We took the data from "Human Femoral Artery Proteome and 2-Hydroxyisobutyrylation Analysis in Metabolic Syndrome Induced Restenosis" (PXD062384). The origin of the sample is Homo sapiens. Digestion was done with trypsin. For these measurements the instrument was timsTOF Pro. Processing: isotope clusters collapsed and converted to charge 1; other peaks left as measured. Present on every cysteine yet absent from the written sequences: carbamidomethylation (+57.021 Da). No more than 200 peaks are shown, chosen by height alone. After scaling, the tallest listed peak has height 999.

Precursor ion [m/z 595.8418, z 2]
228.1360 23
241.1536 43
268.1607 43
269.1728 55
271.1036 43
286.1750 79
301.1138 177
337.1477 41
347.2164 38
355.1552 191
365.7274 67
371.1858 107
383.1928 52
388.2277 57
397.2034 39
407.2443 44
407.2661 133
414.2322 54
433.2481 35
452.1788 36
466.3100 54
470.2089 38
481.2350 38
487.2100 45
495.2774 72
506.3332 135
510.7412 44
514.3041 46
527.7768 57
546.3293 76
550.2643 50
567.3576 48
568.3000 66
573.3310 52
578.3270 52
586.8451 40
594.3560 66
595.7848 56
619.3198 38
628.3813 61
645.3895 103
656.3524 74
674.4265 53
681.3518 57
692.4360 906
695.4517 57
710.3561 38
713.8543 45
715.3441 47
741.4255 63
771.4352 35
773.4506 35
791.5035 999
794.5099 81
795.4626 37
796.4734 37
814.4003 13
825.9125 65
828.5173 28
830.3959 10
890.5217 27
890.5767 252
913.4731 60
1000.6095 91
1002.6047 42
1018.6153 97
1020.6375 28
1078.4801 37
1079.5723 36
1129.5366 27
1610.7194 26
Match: GDQVVSVVFIK - 0.99
PTMs: none; Molecular formula: C55H91N13O16; Matched intensity: 51%; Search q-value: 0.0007; Source protein: Basement membrane-specific heparan sulfate proteoglycan core protein (HSPG2, P98160); Protein positions: 128-138; Protein's organism: Homo sapiens; Precursor neutral mass: 1189.669 Da; Termini: one end was not made by the enzyme
Labelled peaks: 228.1360 is int. QV | 286.1750 is int. VVS | 301.1138 is b3 | 407.2661 is y3 | 414.2322 is int. QVVS | 433.2481 is int. SVVF | 481.2350 is b5-H2O | 506.3332 is y4 | 586.8451 is parent-H2O 2+ | 674.4265 is y6-H2O | 692.4360 is y6 | 791.5035 is y7 | 890.5767 is y8 | 913.4731 is b9-H2O | 1000.6095 is y9-H2O